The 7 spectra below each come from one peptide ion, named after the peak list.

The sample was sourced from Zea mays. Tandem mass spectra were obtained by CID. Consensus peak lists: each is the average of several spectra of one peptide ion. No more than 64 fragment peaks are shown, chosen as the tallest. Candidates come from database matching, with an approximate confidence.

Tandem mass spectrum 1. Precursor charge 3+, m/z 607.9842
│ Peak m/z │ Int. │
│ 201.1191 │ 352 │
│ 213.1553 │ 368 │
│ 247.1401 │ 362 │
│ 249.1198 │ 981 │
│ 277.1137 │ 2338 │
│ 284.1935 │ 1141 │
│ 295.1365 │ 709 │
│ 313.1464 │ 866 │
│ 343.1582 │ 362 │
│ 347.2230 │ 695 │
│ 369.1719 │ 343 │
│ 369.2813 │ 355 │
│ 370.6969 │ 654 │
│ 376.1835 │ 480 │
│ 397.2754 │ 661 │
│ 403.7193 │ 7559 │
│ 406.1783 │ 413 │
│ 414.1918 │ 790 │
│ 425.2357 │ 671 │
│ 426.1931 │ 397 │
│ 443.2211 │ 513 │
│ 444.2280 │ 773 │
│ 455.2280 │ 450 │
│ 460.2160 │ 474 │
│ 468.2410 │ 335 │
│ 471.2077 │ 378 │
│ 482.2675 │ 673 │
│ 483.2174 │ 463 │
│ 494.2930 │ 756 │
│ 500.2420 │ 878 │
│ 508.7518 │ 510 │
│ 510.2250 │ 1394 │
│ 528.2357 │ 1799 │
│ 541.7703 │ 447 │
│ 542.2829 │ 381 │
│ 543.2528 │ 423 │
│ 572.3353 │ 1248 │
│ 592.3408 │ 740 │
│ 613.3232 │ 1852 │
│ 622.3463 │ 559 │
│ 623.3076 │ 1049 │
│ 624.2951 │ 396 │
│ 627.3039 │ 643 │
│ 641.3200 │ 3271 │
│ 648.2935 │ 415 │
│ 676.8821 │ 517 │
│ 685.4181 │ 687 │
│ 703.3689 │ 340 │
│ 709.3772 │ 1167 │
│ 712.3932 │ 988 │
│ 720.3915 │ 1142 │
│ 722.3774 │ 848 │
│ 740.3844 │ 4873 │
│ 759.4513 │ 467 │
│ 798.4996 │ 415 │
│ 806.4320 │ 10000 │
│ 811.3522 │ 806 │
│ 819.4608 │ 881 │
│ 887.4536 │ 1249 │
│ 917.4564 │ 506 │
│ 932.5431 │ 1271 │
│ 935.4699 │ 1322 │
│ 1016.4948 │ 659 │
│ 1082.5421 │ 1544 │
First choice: LGAGDGGLVFEPSQFTVK - near certain
Chemical formula: C83H128N20O26; Share of listed intensity explained: 74%; Stretches of unproven order: L1-D5, T16-K18
Matched peaks: 806.4320: y7 | 403.7193: y7^2 | 740.3844: b9 | 641.3200: b8 | 277.1137: internal FE | 613.3232: a8 | 528.2357: b7 | 1082.5421: y9 | 510.2250: b7-H2O | 935.4699: y8 | 887.4536: b10 | 709.3772: y6 | 623.3076: b8-H2O | 712.3932: a9 | 249.1198: internal FT | 500.2420: a7 | 313.1464: internal PSQ | 722.3774: b9-H2O | 414.1918: b5 | 494.2930: y4 | 295.1365: internal PSQ-H2O | 347.2230: y3 | 1016.4948: b11 | 622.3463: y5 | 443.2211: a6 | 917.4564: y8-H2O | 376.1835: internal VFE | 460.2160: internal PSQF | 541.7703: y9^2 | 471.2077: b6 | 213.1553: internal LV | 343.1582: internal DGGL | 247.1401: internal VF | 201.1191: internal TV | 468.2410: y8^2

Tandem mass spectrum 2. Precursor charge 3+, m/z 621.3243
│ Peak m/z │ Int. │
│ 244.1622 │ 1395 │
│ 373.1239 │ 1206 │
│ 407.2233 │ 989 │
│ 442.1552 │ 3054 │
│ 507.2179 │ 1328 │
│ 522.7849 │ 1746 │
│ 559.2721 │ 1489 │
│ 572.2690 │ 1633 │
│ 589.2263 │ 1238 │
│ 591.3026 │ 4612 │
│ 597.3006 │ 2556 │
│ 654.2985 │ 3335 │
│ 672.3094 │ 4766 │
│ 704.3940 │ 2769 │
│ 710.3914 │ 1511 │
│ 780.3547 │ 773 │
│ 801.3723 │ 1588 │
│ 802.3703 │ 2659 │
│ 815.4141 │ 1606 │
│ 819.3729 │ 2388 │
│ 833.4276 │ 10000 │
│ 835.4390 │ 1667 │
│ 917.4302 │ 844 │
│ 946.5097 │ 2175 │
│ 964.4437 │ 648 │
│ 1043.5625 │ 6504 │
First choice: IVDEQSFPIEIPSYPK - near certain
Chemical formula: C87H132N18O27; Share of listed intensity explained: 67%; Stretches of unproven order: I1-S6, P12-S13, P15-K16
Matched peaks: 833.4276: y7 | 1043.5625: y9 | 672.3094: b6 | 591.3026: y5 | 654.2985: b6-H2O | 704.3940: y6 | 819.3729: b7 | 946.5097: y8 | 815.4141: y7-H2O | 801.3723: b7-H2O | 244.1622: y2 | 373.1239: internal DEQ | 407.2233: y3

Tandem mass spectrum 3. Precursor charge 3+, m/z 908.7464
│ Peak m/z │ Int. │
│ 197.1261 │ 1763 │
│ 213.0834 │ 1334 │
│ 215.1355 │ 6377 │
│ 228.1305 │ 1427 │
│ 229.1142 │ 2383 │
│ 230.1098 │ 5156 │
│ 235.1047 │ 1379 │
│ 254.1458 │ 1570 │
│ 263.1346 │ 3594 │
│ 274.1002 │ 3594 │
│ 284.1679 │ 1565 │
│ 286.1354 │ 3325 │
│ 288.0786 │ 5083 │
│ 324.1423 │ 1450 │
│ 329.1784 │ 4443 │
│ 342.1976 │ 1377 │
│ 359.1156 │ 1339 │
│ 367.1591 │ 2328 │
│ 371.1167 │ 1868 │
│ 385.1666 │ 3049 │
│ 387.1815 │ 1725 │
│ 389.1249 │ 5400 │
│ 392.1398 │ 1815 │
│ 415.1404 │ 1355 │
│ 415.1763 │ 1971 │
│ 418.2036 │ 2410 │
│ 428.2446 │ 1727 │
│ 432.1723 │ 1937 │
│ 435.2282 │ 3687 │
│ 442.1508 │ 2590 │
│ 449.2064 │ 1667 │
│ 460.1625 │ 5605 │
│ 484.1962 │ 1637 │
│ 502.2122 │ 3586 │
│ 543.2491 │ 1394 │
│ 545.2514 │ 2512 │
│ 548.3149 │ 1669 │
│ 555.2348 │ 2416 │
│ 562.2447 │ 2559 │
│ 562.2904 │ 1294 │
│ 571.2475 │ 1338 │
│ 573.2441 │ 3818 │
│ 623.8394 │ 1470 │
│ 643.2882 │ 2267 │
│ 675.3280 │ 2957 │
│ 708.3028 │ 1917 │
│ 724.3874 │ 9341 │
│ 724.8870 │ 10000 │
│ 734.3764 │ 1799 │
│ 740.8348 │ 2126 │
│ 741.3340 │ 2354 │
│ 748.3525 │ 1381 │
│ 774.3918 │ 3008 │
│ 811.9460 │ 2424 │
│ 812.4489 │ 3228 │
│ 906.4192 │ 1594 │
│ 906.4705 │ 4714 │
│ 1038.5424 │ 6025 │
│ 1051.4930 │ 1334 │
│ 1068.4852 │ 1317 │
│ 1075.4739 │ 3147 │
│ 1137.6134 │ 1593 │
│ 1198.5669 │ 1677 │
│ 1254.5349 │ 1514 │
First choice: ITGDDAPGETWHM(+15.99)VFSTEGEIPYR - very likely or ITGDDAPGETW(+15.99)HMVFSTEGEIPYR - long shot
Chemical formula: C120H174N30O41S; Share of listed intensity explained: 34%; Stretches of unproven order: I1-T2, G3-D4, P7-V14, S16-E18, G19-E20, P22-R24
Matched peaks, assuming the first: 215.1355: b2 | 389.1249: internal TGDD | 288.0786: internal GDD | 573.2441: b6 | 435.2282: y3 | 274.1002: internal TGD | 502.2122: b5 | 385.1666: internal PGET | 545.2514: a6 | 555.2348: b6-H2O | 418.2036: y3-NH3 | 708.3028: internal PGETWH | 734.3764: y6 | 197.1261: b2-H2O | 387.1815: b4 | 1198.5669: y10 | 548.3149: y4 | 484.1962: b5-H2O | 254.1458: b3-H2O | 359.1156: internal GDDA | 571.2475: internal PGETW | 1051.4930: y9

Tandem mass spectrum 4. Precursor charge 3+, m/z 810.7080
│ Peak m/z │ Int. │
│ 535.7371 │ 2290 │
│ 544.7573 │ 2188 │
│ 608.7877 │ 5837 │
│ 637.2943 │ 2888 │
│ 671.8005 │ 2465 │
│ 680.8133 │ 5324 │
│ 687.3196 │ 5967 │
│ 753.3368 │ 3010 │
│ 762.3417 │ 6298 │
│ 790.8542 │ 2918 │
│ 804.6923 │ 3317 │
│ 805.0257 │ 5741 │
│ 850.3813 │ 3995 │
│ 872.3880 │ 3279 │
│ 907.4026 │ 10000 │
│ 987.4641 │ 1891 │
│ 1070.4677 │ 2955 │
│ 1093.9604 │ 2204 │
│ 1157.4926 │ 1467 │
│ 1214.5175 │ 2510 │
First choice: KPKPYDEETQGSYGYGEEQPK - very likely
Chemical formula: C107H156N26O39; Share of listed intensity explained: 97%; Stretches of unproven order: K1-E8, G16-Q19, P20-K21
Matched peaks: 907.4026: y8 | 762.3417: b13^2 | 687.3196: y6 | 608.7877: b10^2 | 805.0257: prec-NH3^3 | 680.8133: b12^2 | 850.3813: y7 | 804.6923: prec-H2O^3 | 872.3880: b15^2 | 753.3368: b13-H2O^2 | 1070.4677: y9 | 790.8542: b14^2 | 637.2943: b11^2 | 1214.5175: y11 | 535.7371: y9^2 | 1093.9604: b19^2 | 544.7573: b9^2 | 987.4641: b8 | 1157.4926: y10

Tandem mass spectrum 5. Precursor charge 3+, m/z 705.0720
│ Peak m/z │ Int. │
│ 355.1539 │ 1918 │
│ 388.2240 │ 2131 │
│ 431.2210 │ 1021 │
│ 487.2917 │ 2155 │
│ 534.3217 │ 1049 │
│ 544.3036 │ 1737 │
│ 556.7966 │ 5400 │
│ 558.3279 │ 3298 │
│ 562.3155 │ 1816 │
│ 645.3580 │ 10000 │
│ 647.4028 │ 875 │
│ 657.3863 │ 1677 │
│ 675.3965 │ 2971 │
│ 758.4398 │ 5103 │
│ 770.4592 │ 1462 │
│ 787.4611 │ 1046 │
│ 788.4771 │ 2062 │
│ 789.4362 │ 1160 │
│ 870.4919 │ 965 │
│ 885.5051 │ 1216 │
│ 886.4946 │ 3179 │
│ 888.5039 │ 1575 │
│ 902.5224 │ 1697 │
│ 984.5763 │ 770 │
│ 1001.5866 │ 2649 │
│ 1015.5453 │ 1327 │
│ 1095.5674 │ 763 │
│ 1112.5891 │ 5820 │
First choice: ITFSLLLNVPEQLSAVAAAR - near certain
Chemical formula: C96H161N25O28; Share of listed intensity explained: 88%; Stretches of unproven order: I1-L5, A17-R20
Matched peaks: 645.3580: y7 | 1112.5891: y11 | 556.7966: y11^2 | 758.4398: y8 | 558.3279: y6 | 886.4946: y9 | 675.3965: b6 | 1001.5866: b9 | 487.2917: y5 | 388.2240: y4 | 788.4771: b7 | 355.1539: internal PEQ | 562.3155: b5 | 544.3036: b5-H2O | 902.5224: b8 | 657.3863: b6-H2O | 1015.5453: y10 | 534.3217: a5 | 431.2210: b4-H2O | 647.4028: a6 | 1095.5674: y11-NH3

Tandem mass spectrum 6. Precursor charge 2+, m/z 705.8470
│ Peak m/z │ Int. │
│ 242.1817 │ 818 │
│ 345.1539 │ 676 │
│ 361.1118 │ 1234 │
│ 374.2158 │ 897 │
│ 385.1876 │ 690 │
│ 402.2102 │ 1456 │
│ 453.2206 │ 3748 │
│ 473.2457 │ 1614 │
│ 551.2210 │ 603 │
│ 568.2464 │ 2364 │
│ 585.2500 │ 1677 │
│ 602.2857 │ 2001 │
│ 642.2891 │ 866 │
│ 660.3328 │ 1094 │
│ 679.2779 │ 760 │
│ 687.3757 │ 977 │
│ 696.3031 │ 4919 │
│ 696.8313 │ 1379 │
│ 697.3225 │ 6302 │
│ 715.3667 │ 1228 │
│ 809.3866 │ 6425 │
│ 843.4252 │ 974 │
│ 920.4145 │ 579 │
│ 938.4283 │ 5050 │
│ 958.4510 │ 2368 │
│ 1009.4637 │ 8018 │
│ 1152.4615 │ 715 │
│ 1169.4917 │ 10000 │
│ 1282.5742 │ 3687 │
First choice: KLC(+57.02)AELQDFMR - near certain
Chemical formula: C60H99N17O18S2; Share of listed intensity explained: 97%; Stretches of unproven order: F9-R11
Matched peaks: 1169.4917: y9 | 1009.4637: y8 | 809.3866: y6 | 697.3225: prec-NH3^2 | 938.4283: y7 | 696.3031: y5 | 453.2206: y3 | 1282.5742: y10 | 958.4510: b8 | 568.2464: y4 | 602.2857: b5 | 585.2500: y9^2 | 473.2457: b4 | 402.2102: b3 | 696.8313: prec-H2O^2 | 361.1118: internal C(+57.02)AE | 715.3667: b6 | 687.3757: a6 | 843.4252: b7 | 374.2158: a3 | 242.1817: b2 | 679.2779: y5-NH3 | 1152.4615: y9-NH3 | 385.1876: b3-NH3 | 345.1539: internal LC(+57.02)A | 551.2210: y4-NH3 | 920.4145: y7-H2O

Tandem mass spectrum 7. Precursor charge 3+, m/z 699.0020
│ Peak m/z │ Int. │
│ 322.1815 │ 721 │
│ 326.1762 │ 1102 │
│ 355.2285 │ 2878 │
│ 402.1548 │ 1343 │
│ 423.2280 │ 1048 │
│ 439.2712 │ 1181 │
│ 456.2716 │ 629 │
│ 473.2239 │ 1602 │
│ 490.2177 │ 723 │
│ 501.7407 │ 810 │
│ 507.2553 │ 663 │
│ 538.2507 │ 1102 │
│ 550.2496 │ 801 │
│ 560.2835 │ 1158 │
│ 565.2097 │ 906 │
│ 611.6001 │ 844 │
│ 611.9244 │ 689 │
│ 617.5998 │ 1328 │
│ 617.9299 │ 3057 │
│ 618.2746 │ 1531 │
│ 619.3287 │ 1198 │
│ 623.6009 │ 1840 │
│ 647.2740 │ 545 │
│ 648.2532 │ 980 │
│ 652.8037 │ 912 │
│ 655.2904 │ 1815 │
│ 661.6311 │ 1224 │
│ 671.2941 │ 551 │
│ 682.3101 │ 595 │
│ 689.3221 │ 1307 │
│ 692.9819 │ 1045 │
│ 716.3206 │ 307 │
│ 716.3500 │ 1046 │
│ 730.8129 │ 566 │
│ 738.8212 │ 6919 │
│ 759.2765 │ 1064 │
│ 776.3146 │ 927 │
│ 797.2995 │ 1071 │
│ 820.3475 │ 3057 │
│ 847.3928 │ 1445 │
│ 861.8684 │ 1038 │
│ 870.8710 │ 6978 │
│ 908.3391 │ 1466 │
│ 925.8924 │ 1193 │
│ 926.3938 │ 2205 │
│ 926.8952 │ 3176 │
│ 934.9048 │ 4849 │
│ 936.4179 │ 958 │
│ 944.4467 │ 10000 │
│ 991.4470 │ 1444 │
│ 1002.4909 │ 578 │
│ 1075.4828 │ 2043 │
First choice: ILQTYN(+0.98)GTQMPGTEHTFR - very likely or ILQTYNGTQ(+0.98)MPGTEHTFR - long shot
Chemical formula: C91H139N25O30S; Share of listed intensity explained: 69%; Stretches of unproven order: N6-G7, T8-Q9, G12-T13, F17-R18
Matched peaks, assuming the first: 944.4467: y8 | 870.8710: y15^2 | 738.8212: y13^2 | 934.9048: y16^2 | 926.8952: y16-NH3^2+i | 820.3475: y14^2 | 355.2285: b3 | 926.3938: y16-NH3^2 | 1075.4828: y9 | 623.6009: y16^3 | 847.3928: y7 | 991.4470: y17^2 | 402.1548: internal N(+0.98)GTQ | 689.3221: y5 | 619.3287: b5 | 925.8924: y16-H2O^2 | 560.2835: y4 | 538.2507: y9^2 | 423.2280: y3 | 716.3500: b6-H2O | 692.9819: prec-H2O^3 | 861.8684: y15-H2O^2 | 652.8037: y11^2 | 322.1815: y2 | 456.2716: b4 | 1002.4909: b9-H2O